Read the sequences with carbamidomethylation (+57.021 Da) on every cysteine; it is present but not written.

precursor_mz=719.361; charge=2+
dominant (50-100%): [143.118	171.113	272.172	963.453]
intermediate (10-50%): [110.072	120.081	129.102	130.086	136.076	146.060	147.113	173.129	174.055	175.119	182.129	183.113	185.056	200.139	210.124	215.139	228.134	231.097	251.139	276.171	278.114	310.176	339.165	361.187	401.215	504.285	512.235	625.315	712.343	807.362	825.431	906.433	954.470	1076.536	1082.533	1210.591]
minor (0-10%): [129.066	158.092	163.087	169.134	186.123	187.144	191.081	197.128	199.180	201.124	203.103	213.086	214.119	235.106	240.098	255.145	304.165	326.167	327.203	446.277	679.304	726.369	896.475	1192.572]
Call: QVQQELSTMFAR
Match confidence: 0.99
Elemental formula: C61H100N18O20S | Calculated monoisotopic mass: 1436.7082 Da | Explained intensity: 21% | Cleavages seen: 8 of 11 | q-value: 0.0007 | Cleavage: one end was not made by the enzyme
Interpreted peaks: F immonium (120.081), y1-NH3 (158.092), y1 (175.119), a2 (200.139), b2-H2O (210.124), b2 (228.134), b3-NH3 (339.165), y5 (625.315), y6 (712.343), b6 (726.369), y7 (825.431), y8 (954.470), y9 (1082.533), b10 (1192.572), y10 (1210.591)

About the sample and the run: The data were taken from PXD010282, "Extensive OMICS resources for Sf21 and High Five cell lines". The study's record names Spodoptera frugiperda and Trichoplusia ni. Recorded for this sample: strain: Sf21; material: cells; extract: tryptic peptides, high pH reversed-phase prefractionated; method: MaxQuant Andromeda peak list, HCD FTMS. Cleaved with trypsin. Where isotope peaks gave a fragment's charge, it was converted to its singly charged m/z.